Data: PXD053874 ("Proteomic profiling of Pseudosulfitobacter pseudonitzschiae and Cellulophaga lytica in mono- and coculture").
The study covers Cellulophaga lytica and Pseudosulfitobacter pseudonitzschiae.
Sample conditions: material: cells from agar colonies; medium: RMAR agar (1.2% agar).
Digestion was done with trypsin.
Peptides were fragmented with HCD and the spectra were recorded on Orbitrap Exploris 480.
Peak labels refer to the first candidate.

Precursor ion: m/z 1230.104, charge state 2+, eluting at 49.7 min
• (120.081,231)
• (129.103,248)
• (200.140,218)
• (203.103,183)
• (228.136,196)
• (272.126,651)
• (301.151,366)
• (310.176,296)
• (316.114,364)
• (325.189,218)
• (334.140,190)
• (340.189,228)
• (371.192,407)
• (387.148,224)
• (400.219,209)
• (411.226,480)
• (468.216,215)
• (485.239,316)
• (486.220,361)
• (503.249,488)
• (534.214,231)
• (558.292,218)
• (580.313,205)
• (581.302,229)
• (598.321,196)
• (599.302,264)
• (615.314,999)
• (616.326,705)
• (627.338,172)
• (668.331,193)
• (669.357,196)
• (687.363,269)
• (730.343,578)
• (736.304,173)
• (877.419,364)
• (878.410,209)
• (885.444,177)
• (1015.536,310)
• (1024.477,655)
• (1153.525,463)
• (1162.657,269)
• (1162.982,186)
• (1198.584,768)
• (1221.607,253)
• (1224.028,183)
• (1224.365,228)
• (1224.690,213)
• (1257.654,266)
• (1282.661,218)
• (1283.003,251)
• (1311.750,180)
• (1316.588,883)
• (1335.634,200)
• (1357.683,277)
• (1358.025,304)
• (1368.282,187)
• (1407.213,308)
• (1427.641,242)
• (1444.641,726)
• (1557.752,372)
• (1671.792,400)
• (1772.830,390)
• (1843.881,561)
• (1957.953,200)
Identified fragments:
310.18 → y_2 +YK
411.23 → y_3 +T
558.29 → y_4 +F
615.31 → y_5 +G
730.34 → y_6 +D
877.42 → y_7 +F
1024.48 → y_8 +F
1153.53 → y_9 +E
1316.59 → y_10 +Y
1444.64 → y_11 +Q
1557.75 → y_12 +L
1671.79 → y_13 +N
1772.83 → y_14 +T
1843.88 → y_15 +A
203.10 → b_2 +TT
503.25 → b_5 +SVN
616.33 → b_6 +I
687.36 → b_7 +A
1015.54 → b_10 +TNL
129.10 → y_1-H2O
1427.64 → y_11-NH3
878.41 → y_14-NH3^2
272.13 → b_3-H2O
371.19 → b_4-H2O
485.24 → b_5-H2O
486.22 → b_5-NH3
598.32 → b_6-H2O
599.30 → b_6-NH3
669.36 → b_7-H2O
885.44 → b_9-NH3
200.14 → int(NI-CO)
228.14 → int(NI)
301.15 → int(SVN)
400.22 → int(NIAT)
120.08 → imm. F
Leading candidate: TTSVNIATNLQYEFFDGFTYK 0.90
Chemical formula: C114H163N25O36 | Share of listed intensity explained: 66% | Backbone bonds with an ion: 16 of 20 | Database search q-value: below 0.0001 | Protein match: TonB-dependent receptor plug (Celly_2491, F0RI27) | Position in protein: 428-448 | Observed mass: 2458.193 Da | Order not fixed by the main ion series: S3-N5, Y20-K21